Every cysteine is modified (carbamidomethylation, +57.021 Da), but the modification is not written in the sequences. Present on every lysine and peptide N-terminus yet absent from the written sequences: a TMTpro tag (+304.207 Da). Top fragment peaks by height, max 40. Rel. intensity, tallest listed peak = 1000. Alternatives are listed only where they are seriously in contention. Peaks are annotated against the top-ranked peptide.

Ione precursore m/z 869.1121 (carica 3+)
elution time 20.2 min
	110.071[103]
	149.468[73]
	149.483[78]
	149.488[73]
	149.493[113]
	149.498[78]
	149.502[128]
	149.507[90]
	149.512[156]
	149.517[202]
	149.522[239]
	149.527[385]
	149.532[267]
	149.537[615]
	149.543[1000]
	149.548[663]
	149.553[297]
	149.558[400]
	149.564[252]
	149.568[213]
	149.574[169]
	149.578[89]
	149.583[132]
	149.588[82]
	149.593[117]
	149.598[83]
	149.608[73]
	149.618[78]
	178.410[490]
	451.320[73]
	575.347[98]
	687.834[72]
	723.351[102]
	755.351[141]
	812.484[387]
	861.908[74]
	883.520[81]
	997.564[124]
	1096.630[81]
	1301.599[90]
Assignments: 451.320 [y1] | 812.484 [y4] | 883.520 [y5] | 997.564 [y6] | 1096.630 [y7] | 1301.599 [b9] | 755.351 [b11 2+] | 861.908 [b13 2+] | 110.071 [immonium H]
Shortlist:
  M[Oxidation]TSGSWTETHAVNAPTYK, probability 0.90
Mods: oxidation on M1 | Precursor error: +0.2 ppm | Intensity explained: 14% | Bonds covered: 6 of 17 | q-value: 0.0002 | Taxon: Homo sapiens

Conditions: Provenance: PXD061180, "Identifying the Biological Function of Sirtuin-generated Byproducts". Sample from Homo sapiens. Recorded for this sample: strain: HCT116; material: cell lysate; extract: soluble fraction after 48-58 °C heat gradient; multiplexed treatments: water control, O-acetyl-ADP-ribose, ADP-ribose, nicotinamide, NAD, AMP (1 mM each). Digestion was done with trypsin. Instrument: Orbitrap Fusion Lumos; fragmentation: HCD.